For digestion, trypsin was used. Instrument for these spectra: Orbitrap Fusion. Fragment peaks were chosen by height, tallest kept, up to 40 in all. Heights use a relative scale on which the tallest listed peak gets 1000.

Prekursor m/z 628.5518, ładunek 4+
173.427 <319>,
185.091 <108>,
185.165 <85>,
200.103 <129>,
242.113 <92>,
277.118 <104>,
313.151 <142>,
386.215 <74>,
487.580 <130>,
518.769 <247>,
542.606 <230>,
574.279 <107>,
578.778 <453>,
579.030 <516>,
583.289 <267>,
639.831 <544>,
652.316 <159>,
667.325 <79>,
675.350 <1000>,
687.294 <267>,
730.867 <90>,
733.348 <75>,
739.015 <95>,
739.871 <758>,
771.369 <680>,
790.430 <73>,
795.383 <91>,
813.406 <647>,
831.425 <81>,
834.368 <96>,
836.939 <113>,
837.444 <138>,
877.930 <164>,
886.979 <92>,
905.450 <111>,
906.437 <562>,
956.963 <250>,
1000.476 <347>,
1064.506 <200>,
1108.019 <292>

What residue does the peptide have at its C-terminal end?
Arginine, R.

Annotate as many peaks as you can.
y3 at 386.215 | y5 at 652.316 | y8^2 at 518.769 | y9^2 at 583.289 | y10^2 at 639.831 | y11^2 at 675.350 | y12^2 at 739.871 | y13^2 at 813.406 | y13^3 at 542.606 | y14^2 at 877.930 | y15^2 at 906.437 | y16^2 at 956.963 | y17^2 at 1000.476 | y17^3 at 667.325 | y19^2 at 1064.506 | y20^2 at 1108.019 | y20^3 at 739.015 | y21^3 at 771.369 | y21^4 at 578.778 | b3 at 200.103 | y9-18^2 at 574.279 | y12-18^2 at 730.867 | int PS at 185.091 | int PSG at 242.113 | int EF at 277.118 | int APSG at 313.151 | y21^4 isotope at 579.030

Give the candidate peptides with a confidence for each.
GAAPSGASTGEFEALELRDHENPR - firm, 99%